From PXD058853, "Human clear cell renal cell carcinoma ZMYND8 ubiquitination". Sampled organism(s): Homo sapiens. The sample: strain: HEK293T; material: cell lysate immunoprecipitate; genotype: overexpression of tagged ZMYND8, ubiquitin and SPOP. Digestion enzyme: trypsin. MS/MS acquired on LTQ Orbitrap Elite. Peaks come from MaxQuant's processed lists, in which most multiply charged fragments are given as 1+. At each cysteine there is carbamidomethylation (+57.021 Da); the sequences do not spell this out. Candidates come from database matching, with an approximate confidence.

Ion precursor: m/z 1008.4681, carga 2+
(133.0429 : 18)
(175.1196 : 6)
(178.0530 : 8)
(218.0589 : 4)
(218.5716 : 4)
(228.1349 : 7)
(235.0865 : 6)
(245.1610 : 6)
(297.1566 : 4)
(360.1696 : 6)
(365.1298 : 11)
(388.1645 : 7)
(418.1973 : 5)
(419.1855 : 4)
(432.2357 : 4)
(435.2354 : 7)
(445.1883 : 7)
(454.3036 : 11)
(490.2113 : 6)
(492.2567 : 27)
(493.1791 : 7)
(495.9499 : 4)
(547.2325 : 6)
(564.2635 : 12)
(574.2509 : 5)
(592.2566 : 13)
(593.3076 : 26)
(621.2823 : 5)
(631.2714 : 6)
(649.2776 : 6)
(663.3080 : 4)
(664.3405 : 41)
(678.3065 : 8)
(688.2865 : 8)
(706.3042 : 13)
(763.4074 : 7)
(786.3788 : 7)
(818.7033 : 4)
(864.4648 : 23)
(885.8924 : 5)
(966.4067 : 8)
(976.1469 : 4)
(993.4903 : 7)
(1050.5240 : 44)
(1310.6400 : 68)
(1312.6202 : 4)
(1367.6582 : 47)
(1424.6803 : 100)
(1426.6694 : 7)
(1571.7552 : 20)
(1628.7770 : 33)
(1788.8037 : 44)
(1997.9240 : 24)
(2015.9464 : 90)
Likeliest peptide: AGVCGFGGPYGETVATGPYR
Estimated probability: 99%
Next best: nothing close
PTMs: only the fixed ones; Formula: C89H130N24O28S; Calculated monoisotopic mass: 2014.9207 Da; Mass error: +0.5 ppm; Backbone bonds with an ion: 15 of 19; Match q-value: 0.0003; Source protein: Constitutive coactivator of PPAR-gamma-like protein 1 (FAM120A, Q9NZB2); Measured neutral mass: 2014.922 Da; Residues whose order the peaks leave open: A1-V3, P9-Y10, P18-Y19
Fragment matches: 1424.6803 [y14], 1310.6400 [y12], 1367.6582 [y13], 1050.5240 [y10], 1788.8037 [y17], 664.3405 [y6], 1628.7770 [y16], 492.2567 [y4], 593.3076 [y5], 864.4648 [y8], 1571.7552 [y15], 133.0429 [immonium C(cam)], 592.2566 [b6], 706.3042 [b8], 564.2635 [a6], 365.1298 [int CGF], 678.3065 [a8], 688.2865 [b8-H2O], 966.4067 [b10], 786.3788 [y15^2], 763.4074 [y7], 445.1883 [b5], 435.2354 [y3], 388.1645 [b4], 993.4903 [y9], 228.1349 [b3], 360.1696 [a4], 631.2714 [b7-H2O], 649.2776 [b7], 175.1196 [y1], 885.8924 [y17-H2O^2], 621.2823 [a7], 574.2509 [b6-H2O], 218.0589 [int CG]